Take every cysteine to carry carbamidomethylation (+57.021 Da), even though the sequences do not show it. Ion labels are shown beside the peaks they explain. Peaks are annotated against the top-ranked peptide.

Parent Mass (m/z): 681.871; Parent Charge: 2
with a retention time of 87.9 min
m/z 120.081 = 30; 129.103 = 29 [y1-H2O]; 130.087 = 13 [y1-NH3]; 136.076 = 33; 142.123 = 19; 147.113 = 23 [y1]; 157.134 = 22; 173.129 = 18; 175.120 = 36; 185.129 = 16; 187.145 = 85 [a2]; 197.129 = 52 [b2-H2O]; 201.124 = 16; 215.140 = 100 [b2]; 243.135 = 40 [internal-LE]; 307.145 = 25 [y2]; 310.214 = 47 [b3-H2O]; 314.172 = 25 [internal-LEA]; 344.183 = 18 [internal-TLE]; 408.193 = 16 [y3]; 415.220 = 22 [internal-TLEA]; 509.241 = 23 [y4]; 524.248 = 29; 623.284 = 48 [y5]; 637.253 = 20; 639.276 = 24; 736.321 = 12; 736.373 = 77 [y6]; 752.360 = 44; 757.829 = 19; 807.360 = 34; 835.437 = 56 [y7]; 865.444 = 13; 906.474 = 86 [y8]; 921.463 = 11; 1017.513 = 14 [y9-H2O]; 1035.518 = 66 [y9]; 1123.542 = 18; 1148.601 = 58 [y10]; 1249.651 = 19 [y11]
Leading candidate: ITLEAVLNTTCK
Confidence in the match: 0.99
Mods: only the fixed ones
Molecular formula: C58H103N15O20S
Calculated monoisotopic mass: 1361.7225 Da
Intensity explained: 69%
Measured neutral mass: 1361.727 Da

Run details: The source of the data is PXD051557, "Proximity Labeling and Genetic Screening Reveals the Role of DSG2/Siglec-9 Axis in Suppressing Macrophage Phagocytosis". organism=Homo sapiens. Sample details: strain: A375 melanoma cell line; material: cells; extract: streptavidin enrichment of biotinylated proteins. The protease here was trypsin. How were the spectra acquired? On Q Exactive, using HCD.